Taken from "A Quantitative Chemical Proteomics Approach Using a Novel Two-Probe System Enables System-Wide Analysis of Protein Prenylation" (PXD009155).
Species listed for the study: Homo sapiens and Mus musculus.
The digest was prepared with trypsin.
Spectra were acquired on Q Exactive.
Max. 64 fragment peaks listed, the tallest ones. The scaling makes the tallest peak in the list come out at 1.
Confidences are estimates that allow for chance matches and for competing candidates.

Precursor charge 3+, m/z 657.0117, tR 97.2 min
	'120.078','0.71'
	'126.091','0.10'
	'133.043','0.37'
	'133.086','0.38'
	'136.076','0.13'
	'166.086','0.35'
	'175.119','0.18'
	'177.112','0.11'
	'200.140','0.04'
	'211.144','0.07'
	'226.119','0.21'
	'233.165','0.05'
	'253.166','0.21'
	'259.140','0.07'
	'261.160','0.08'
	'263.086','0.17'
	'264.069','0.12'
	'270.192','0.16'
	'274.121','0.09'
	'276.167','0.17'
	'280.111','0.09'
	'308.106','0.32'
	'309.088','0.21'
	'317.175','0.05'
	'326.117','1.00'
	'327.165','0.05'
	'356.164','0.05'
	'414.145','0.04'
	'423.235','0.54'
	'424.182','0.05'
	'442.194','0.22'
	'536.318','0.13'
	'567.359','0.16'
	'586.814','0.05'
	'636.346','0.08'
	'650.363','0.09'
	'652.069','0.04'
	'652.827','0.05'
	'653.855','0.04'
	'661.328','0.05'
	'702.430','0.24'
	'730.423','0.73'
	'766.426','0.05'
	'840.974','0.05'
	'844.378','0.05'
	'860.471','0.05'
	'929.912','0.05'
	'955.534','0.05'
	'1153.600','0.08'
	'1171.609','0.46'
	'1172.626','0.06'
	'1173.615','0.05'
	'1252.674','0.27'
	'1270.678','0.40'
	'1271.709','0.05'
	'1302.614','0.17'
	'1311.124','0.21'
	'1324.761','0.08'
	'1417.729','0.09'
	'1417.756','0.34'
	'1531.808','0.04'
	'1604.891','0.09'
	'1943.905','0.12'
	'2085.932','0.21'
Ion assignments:
133.043	Imm-C(cam)
136.076	Imm-Y
166.086	y1
175.119	b3-18(2+)
211.144	internal PL
226.119	internal PQ
233.165	internal FL-28
253.166	b2-17
261.160	internal FL
270.192	b2
274.121	internal IC[+57.0215]
308.106	y2-18
326.117	y2
327.165	internal PQT
442.194	internal PQTD
567.359	b5
702.430	a6
730.423	b6
955.534	b8
1153.600	b10-18
1171.609	b10
1252.674	b11-18
1270.678	b11
1417.756	b12
Top hit: LRPLSYPQTDVFLIC[+57.0215]F (firm)
Calculated mass: 1968.0179 Da
Share of listed intensity explained: 56%
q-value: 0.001
Observed mass: 1968.013 Da
Cleavage: one end was not made by the enzyme
Order not fixed by the main ion series: L1-R2, P3-S5, P7-Q8, T9-D10